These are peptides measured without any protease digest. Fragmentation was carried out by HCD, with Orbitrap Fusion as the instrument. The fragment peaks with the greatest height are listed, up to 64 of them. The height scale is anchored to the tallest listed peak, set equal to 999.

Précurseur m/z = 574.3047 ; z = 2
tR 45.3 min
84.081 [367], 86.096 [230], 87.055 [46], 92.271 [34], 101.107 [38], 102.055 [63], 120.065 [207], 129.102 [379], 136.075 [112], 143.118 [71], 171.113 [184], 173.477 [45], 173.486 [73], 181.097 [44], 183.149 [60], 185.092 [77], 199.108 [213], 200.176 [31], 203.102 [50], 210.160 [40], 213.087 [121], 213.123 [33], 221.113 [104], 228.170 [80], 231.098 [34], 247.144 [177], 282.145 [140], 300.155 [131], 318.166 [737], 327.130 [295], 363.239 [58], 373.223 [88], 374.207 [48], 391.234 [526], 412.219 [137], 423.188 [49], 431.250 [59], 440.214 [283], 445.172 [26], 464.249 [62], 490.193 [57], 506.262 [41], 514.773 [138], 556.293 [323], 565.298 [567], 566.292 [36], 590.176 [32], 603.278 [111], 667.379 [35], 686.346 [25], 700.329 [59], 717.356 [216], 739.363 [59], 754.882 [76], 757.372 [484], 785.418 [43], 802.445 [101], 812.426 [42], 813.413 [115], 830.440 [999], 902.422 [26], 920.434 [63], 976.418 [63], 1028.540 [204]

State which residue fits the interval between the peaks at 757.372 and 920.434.
A difference of 163.062 is observed; it matches tyrosine (Y), residue mass 163.063.

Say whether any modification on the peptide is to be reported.
No, nothing to report.

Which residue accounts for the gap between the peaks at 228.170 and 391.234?
That is a gap of 163.064, so it matches tyrosine (Y) (residue mass 163.063).

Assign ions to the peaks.
830.44 → b7
318.17 → y3
565.30 → precursor-H2O(2+)
391.23 → b3
757.37 → y7
84.08 → imm. K-NH3
327.13 → int PDN
440.21 → int PDNL
86.10 → imm. L/I
717.36 → b6
199.11 → int PT
120.07 → y1
1028.54 → b9
171.11 → int PT-CO
514.77 → b9(2+)
300.16 → y3-H2O
213.09 → int PD
813.41 → b7-NH3
136.08 → imm. Y
221.11 → y2
802.45 → a7
373.22 → b3-H2O
228.17 → b2
185.09 → int PD-CO
920.43 → y8
102.06 → y1-H2O
464.25 → b8(2+)
739.36 → y7-H2O
431.25 → y4
700.33 → b6-NH3
363.24 → a3
490.19 → int YPDN
203.10 → y2-H2O
374.21 → b3-NH3
87.06 → imm. N
181.10 → int PT-H2O
812.43 → b7-H2O
506.26 → b9-NH3(2+)
210.16 → b2-H2O
101.11 → a1
200.18 → a2
902.42 → y8-H2O

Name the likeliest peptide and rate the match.
KVYPDNLPTT
Probability: 99%

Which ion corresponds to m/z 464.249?
m/z 464.249 is assigned as b8(2+), that is, the first 8 residues (KVYPDNLP), charge 2+.

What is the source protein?
Polypeptide N-acetylgalactosaminyltransferase 1 (GALNT1, Q10472), residues 109 to 118.

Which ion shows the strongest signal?
m/z 830.440 is assigned as b7, that is, the first 7 residues (KVYPDNL), charge 1+.